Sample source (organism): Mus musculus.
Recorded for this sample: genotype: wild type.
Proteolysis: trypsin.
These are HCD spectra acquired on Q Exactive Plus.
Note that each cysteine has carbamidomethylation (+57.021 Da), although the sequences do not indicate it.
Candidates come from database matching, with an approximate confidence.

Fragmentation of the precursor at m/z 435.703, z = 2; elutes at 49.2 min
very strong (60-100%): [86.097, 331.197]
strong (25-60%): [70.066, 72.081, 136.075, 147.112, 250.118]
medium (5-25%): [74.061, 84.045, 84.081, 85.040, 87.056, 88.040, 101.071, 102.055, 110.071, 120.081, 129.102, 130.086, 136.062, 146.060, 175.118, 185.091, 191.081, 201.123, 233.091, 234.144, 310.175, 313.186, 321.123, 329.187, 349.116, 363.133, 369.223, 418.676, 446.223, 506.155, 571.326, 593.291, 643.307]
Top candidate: NYFDPSK
Assignment confidence: 99%
Could also be: none close
Mods: none | Intensity explained: 57% | Bond coverage: 5 of 6 | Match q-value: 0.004 | Taxon: Mus musculus | Residues the ladder does not order: N1-Y2
Ion assignments:
m/z 70.066: Imm-P
m/z 84.081: Imm-K-NH3
m/z 87.056: a1
m/z 88.040: Imm-D
m/z 120.081: Imm-F
m/z 129.102: y1-H2O
m/z 130.086: y1-NH3
m/z 136.075: Imm-Y
m/z 147.112: y1
m/z 185.091: PS internal
m/z 234.144: y2
m/z 250.118: a2
m/z 313.186: y3-H2O
m/z 331.197: y3
m/z 446.223: y4
m/z 593.291: y5